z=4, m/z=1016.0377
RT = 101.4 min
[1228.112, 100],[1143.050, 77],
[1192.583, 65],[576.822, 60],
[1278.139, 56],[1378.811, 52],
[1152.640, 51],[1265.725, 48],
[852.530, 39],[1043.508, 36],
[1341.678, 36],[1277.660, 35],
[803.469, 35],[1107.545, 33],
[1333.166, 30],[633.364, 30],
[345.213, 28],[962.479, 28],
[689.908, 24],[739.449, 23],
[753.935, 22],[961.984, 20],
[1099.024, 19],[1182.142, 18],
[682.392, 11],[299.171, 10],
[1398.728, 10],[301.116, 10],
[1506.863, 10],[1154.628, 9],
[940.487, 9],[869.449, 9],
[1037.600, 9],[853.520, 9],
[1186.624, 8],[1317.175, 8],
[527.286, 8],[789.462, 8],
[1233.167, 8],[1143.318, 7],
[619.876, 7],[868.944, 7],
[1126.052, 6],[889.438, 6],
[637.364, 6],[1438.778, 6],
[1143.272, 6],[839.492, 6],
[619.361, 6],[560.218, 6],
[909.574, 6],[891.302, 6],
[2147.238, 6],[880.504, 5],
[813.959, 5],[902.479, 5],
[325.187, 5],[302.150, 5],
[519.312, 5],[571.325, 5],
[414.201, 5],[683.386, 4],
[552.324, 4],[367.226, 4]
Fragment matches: [(345.213, "y3+ +PTK"), (868.944, "y14++"), (961.984, "y16++ +AD"), (1043.508, "y17++ +Y"), (1107.545, "y18++ +Q"), (1143.050, "y19++ +A"), (1192.583, "y20++ +V"), (1228.112, "y21++ +A"), (1277.660, "y22++ +V"), (1341.678, "y23++ +Q"), (739.449, "b6+"), (852.530, "b7+ +I"), (1037.600, "b9+ +GQ"), (519.312, "b9++"), (1152.640, "b10+ +D"), (576.822, "b10++"), (1265.725, "b11+ +L"), (633.364, "b11++"), (1378.811, "b12+ +I"), (689.908, "b12++"), (1506.863, "b13+ +Q"), (753.935, "b13++"), (803.469, "b14++ +V"), (414.201, "y7-NH3++"), (1099.024, "y18-NH3++"), (1333.166, "y23-NH3++"), (299.171, "int IGQ"), (301.116, "int GQD"), (869.449, "y14++ isotope"), (962.479, "y16++ isotope")]
Top hit: VIQRLEIGQDLIQVAVAQYADTVRPEFYFNTHPTK picked at isotope +1
Reliability: 90%
Chemical formula: C185H287N49O54 | Calculated mass: 4059.1218 Da | Cleavages seen: 15 of 34 | Protein: Collagen alpha-3(VI) chain (COL6A3, P12111) | Protein's organism: Homo sapiens | Neutral mass: 4060.122 Da (M+1 peak) | Order taken from the database: V1-E6, G8-Q9, A20-D21, T22-H32, P33-K35

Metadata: Sample origin: Homo sapiens. Sample details: material: lung tissue; clinical group: adjacent non-malignant lung tissue; method: nanoLC-MS/MS, Q Exactive Plus, data-dependent, label-free. Protein cleavage by trypsin. The fragmentation method was HCD.